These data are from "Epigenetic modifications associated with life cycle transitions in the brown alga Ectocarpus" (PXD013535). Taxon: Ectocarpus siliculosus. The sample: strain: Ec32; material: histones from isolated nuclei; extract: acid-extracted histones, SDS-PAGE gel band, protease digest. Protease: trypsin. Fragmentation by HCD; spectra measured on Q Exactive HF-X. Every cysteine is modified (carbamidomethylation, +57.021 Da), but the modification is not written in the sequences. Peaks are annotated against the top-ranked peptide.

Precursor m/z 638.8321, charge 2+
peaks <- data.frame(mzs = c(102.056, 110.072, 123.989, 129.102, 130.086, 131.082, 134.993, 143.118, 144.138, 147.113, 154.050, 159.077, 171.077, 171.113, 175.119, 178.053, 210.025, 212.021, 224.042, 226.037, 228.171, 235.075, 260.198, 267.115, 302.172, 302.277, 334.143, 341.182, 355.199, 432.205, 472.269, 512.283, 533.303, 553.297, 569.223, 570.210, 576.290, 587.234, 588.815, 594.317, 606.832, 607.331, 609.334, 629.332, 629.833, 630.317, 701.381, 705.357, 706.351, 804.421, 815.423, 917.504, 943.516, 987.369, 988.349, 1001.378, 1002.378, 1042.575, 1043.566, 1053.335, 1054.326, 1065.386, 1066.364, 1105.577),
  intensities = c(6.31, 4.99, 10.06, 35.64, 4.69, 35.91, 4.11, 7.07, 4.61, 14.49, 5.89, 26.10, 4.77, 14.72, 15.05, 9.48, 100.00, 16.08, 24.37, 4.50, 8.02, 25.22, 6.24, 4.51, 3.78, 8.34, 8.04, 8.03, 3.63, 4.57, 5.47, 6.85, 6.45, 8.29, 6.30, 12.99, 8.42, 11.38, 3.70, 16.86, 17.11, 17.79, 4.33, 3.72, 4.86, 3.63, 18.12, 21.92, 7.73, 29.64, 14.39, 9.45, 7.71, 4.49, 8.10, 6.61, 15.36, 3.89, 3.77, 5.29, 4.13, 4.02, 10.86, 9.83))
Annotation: 102.056 is imm. E, 129.102 is y1-H2O, 130.086 is y1-NH3, 147.113 is y1, 171.077 is b2-CH4SO, 235.075 is b2, 260.198 is y2, 334.143 is b3, 472.269 is y8^2, 512.283 is b5-CH4SO, 576.290 is b5, 606.832 is parent-CH4SO^2, 607.331 is parent-CH4SO^2 M+1, 609.334 is b6-CH4SO, 629.833 is parent-H2O^2, 630.317 is parent-NH3^2, 701.381 is y6, 815.423 is y7, 943.516 is y8, 1042.575 is y9
Possible peptides:
1. SM[Oxidation]VKNPETNLK [very strong]
PTMs: oxidation on M2; Molecular formula: C53H93N15O19S; Mass error: +0.3 ppm; Bonds covered: 6 of 10; From protein: Glyceraldehyde-3-phosphate dehydrogenase (GAP, D7FSU9); Protein positions: 63-73; Precursor neutral mass: 1275.650 Da; Order not fixed by the main ion series: S1-M2, P6-N9